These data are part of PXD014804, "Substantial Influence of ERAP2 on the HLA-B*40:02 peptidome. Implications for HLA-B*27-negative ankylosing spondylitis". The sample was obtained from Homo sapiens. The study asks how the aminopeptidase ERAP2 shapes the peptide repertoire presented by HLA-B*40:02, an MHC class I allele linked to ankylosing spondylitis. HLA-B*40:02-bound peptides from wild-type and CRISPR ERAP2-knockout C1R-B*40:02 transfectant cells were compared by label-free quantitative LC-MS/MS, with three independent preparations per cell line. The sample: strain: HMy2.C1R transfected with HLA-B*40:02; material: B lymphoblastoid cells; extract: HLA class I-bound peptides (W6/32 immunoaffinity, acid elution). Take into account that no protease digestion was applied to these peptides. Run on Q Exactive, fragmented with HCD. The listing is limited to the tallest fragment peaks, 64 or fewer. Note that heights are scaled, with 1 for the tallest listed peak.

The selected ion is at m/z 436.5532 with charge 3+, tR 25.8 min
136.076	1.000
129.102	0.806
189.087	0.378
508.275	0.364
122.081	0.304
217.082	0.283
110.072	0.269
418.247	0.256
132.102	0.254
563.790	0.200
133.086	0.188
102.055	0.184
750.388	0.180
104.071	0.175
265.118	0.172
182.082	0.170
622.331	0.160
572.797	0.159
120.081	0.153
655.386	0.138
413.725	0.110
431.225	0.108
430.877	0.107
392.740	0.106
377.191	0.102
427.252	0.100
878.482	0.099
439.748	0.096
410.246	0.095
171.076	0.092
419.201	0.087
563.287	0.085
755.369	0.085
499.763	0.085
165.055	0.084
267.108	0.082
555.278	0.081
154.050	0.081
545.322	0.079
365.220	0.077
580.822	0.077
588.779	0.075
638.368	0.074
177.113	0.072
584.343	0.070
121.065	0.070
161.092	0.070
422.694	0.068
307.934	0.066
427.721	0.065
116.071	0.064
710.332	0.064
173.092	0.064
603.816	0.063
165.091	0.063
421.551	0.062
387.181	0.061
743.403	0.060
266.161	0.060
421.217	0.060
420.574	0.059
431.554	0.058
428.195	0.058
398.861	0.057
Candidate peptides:
1) YEHKQYRNGL	99%
Mods: none | Monoisotopic mass: 1306.6418 Da | Error: -3.1 ppm | Explained intensity: 37% | Bonds covered: 6 of 9 | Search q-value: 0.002 | Species: Homo sapiens | Measured neutral mass: 1306.638 Da
Interpreted peaks: 136.08 is imm Y; 508.28 is y8++; 110.07 is imm H; 132.10 is y1+; 563.79 is y9-H2O++; 102.06 is imm E; 750.39 is y6+; 265.12 is a2+; 622.33 is y5+; 572.80 is y9++; 430.88 is precursor-NH3+++; 878.48 is y7+; 439.75 is y7++; 499.76 is y8-NH3++; 588.78 is b9++